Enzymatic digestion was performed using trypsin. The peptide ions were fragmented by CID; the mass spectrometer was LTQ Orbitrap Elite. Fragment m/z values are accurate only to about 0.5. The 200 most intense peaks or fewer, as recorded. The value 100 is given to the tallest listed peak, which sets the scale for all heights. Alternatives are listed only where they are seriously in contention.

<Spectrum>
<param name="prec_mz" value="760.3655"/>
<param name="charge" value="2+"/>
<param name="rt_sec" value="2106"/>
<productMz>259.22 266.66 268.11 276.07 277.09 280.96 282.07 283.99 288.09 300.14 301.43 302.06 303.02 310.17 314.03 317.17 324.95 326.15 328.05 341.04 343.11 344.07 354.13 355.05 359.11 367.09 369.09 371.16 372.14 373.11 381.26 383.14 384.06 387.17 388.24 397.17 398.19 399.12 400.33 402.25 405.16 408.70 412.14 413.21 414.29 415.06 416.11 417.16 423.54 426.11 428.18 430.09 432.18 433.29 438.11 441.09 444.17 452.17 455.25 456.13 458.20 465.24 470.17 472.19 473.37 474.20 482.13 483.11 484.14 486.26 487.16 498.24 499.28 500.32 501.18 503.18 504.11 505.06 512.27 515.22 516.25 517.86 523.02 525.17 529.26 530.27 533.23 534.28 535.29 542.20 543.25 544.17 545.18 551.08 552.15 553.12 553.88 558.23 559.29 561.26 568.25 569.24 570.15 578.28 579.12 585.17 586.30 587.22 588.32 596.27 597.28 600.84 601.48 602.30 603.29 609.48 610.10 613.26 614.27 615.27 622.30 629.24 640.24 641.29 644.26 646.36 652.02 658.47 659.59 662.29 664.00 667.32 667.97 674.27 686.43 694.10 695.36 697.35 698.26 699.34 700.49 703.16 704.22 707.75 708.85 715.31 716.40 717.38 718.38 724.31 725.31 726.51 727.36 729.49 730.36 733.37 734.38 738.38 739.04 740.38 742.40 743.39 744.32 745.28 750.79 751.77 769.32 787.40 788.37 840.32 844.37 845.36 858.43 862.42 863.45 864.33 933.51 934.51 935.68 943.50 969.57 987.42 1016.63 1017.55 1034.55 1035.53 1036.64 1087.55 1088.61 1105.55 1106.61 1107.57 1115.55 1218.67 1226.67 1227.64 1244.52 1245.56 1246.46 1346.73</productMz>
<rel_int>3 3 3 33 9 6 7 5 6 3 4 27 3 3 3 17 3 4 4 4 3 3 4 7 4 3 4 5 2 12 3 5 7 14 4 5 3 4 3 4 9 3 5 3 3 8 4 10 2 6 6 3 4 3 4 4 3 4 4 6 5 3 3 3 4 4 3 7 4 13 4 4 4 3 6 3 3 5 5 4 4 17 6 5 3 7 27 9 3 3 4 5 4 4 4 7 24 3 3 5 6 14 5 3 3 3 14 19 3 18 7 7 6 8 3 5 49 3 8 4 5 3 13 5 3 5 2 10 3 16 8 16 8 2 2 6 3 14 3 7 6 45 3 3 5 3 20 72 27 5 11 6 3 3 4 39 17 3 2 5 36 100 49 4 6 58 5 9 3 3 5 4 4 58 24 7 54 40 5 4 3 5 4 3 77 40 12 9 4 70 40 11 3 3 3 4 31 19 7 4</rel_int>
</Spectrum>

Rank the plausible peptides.
DADIATAEAEKETR, probability 0.99

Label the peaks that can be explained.
276.07,y2
405.16,y3
533.23,y4
662.29,y5
733.37,y6
862.42,y7
933.51,y8
1034.55,y9
517.86,y9++
1105.55,y10
1218.67,y11
610.10,y11++
667.32,y12++
703.16,y13++
302.06,b3
415.06,b4
486.26,b5
587.22,b6
787.40,b8
858.43,b9
987.42,b10
1115.55,b11
1244.52,b12
716.40,y6-NH3
844.37,y7-H2O
397.17,b4-H2O
569.24,b6-H2O
640.24,b7-H2O
769.32,b8-H2O
840.32,b9-H2O
559.29,a6
387.17,a4 or y3-H2O
658.47,y12-H2O++ or b7
1087.55,y10-H2O or a11
751.77,prec-H2O++
487.16,b5 isotope
534.28,y4 isotope
570.15,b6-H2O isotope
588.32,b6 isotope
641.29,b7-H2O isotope
734.38,y6 isotope
788.37,b8 isotope
863.45,y7 isotope
934.51,y8 isotope
1035.53,y9 isotope
1106.61,y10 isotope
1245.56,b12 isotope

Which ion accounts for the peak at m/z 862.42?
The peak at m/z 862.42 is assigned to y7, which represents the last 7 residues (EAEKETR), charge 1+.

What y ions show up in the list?
y2, y3, y4, y5, y6, y7, y8, y9, y10, y11, y12 and y13.